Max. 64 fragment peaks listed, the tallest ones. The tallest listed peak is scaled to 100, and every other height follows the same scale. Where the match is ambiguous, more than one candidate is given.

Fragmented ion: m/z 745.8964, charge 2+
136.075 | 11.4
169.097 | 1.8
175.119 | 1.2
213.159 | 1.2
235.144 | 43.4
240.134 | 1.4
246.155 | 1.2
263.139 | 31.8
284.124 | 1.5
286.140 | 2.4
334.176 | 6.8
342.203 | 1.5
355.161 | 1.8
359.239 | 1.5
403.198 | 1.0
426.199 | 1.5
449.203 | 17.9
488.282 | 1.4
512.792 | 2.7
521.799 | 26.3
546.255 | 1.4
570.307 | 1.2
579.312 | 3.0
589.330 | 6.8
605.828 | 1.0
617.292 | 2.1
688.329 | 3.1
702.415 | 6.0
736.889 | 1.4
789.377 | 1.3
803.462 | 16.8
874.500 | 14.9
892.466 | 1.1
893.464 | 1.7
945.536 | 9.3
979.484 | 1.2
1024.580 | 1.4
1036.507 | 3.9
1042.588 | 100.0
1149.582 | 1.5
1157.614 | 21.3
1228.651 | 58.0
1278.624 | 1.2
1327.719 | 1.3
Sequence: YVADPAATLTELAR
Estimated confidence: high
Elemental formula: C66H107N17O22
Monoisotopic mass: 1489.7777 Da
Precursor mass error: +0.4 ppm
Share of listed intensity explained: 96%
Cleavages seen: 13 of 13
Measured neutral mass: 1489.778 Da
Order not shown by the fragments: none
Fragment ions: {"136.075": "imm. Y", "169.097": "internal PA", "175.119": "y1", "235.144": "a2", "240.134": "internal PAA", "246.155": "y2", "263.139": "b2", "284.124": "internal ADP", "286.140": "internal VAD", "334.176": "b3", "355.161": "internal ADPA", "359.239": "y3", "449.203": "b4", "488.282": "y4", "512.792": "y10-H2O(2+)", "521.799": "y10(2+)", "546.255": "b5", "570.307": "y11-H2O(2+)", "579.312": "y11(2+)", "589.330": "y5", "605.828": "y12-H2O(2+)", "617.292": "b6", "688.329": "b7", "702.415": "y6", "736.889": "precursor-H2O(2+)", "789.377": "b8", "803.462": "y7", "874.500": "y8", "945.536": "y9", "1024.580": "y10-H2O", "1042.588": "y10", "1157.614": "y11", "1228.651": "y12", "1327.719": "y13"}

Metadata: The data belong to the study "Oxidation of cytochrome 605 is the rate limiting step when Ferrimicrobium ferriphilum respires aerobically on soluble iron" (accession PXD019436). The sample is from Ferrimicrobium acidiphilum DSM 19497. Experimental condition: strain: DSM 19497; material: cells. Peptides were produced with trypsin as the protease. Spectra were acquired by HCD fragmentation; the instrument was Orbitrap Fusion.